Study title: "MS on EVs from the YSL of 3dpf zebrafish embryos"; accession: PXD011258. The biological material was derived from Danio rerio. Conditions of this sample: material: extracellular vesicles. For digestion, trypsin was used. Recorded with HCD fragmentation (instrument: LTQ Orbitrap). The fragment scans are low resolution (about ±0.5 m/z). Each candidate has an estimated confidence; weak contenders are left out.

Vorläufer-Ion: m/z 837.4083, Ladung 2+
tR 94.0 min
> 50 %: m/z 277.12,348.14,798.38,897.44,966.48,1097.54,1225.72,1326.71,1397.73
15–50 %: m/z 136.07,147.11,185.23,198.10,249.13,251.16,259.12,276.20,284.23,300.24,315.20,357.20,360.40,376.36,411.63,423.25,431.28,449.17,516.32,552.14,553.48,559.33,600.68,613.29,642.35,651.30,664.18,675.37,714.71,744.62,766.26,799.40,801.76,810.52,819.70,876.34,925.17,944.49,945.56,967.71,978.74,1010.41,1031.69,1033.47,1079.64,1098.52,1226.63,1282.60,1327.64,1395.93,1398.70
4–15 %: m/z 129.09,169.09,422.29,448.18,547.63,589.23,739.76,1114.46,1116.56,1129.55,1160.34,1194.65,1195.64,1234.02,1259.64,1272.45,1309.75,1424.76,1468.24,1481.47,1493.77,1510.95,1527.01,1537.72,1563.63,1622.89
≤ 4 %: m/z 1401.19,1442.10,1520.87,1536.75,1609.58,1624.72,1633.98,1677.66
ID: M(+15.99)EATQSLVFVEFEK
Chance of being right: 99%
Could also be: none found
Calculated mass: 1672.8018 Da
Precursor mass error: +0.1 ppm
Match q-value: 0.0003
Protein: Vitellogenin 2 (vtg2, Q1MTC4)
Protein's organism: Danio rerio
Residues the ladder does not order: M1-E2
Ions assigned:
y(1)-H2O: 129.09
y(1): 147.11
a(2): 249.13
b(2)-H2O or y(2)-NH3: 259.12
y(2): 276.20
b(2): 277.12
b(3): 348.14
y(3): 423.25
b(4)-H2O: 431.28
b(4): 449.17
y(4): 552.14
y(10)++: 613.29
y(5): 651.30
b(6): 664.18
y(6): 798.38
y(6) M+1: 799.40
b(8): 876.34
y(7): 897.44
y(8): 1010.41
y(9): 1097.54
y(9) M+1: 1098.52
y(10): 1225.72
y(10) M+1: 1226.63
y(11): 1326.71
y(11) M+1: 1327.64
y(12): 1397.73